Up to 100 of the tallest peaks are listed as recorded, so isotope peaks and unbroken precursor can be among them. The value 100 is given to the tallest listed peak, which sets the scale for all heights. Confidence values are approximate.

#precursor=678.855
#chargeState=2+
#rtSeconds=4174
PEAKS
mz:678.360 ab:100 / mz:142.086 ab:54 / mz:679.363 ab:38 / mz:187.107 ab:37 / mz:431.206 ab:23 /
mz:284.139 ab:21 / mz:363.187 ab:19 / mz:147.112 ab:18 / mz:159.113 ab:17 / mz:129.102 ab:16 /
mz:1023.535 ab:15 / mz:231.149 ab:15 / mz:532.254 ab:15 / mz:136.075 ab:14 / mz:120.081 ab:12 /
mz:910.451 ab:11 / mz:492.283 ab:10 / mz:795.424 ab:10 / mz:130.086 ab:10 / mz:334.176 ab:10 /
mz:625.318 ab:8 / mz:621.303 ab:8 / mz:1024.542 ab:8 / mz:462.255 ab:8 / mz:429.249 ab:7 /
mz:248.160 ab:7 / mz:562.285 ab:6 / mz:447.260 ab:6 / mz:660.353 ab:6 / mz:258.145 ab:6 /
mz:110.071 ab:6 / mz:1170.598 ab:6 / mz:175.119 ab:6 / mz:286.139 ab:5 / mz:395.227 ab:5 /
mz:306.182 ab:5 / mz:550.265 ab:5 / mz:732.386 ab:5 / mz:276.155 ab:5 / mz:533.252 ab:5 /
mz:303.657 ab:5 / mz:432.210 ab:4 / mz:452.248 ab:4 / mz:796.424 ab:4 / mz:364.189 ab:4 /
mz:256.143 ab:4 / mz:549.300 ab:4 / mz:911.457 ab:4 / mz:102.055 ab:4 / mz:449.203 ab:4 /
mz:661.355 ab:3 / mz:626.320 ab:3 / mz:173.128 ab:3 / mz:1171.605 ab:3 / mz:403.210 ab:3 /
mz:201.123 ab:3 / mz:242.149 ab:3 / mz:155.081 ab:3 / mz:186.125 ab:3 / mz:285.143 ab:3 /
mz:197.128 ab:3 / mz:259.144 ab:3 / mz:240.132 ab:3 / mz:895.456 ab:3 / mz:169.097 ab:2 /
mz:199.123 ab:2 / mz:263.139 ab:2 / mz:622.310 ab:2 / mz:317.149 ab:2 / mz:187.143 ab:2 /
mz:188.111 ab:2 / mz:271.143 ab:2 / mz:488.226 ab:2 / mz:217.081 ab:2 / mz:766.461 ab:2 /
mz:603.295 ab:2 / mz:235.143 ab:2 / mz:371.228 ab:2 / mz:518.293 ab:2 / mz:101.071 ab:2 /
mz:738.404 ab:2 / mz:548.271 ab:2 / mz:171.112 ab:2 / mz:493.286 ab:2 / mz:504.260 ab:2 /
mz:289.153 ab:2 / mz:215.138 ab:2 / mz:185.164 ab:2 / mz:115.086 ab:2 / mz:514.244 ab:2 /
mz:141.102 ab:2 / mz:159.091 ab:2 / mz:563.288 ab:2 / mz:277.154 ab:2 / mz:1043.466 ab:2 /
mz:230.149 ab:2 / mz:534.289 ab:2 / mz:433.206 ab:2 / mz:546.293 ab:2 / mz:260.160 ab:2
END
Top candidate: K(cm)FLDGIYVSEK
Confidence: 75%
Observed mass: 1355.695 Da
Ion assignments: 102.055 [E immonium], 120.081 [F immonium], 129.102 [y1-H2O], 130.086 [y1-NH3], 136.075 [Y immonium], 147.112 [y1], 159.113 [a1], 258.145 [y2-H2O], 276.155 [y2], 286.139 [internal LDG], 306.182 [a2], 317.149 [b2-NH3], 334.176 [b2], 363.187 [y3], 364.189 [y3+i], 429.249 [b3-H2O], 433.206 [internal FLDG], 447.260 [b3], 449.203 [internal DGIY], 462.255 [y4], 534.289 [a4], 562.285 [b4], 563.288 [b4+i], 625.318 [y5], 626.320 [y5+i], 732.386 [b6], 738.404 [y6], 795.424 [y7], 796.424 [y7+i], 895.456 [b7], 910.451 [y8], 911.457 [y8+i], 1023.535 [y9], 1024.542 [y9+i], 1170.598 [y10], 1171.605 [y10+i]

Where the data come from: Species in the dataset: Caenorhabditis elegans and Homo sapiens. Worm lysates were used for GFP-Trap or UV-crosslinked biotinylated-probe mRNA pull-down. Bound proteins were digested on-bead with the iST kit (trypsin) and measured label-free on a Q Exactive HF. The digesting enzyme was trypsin. MS instrument: Q Exactive HF | fragmentation: HCD.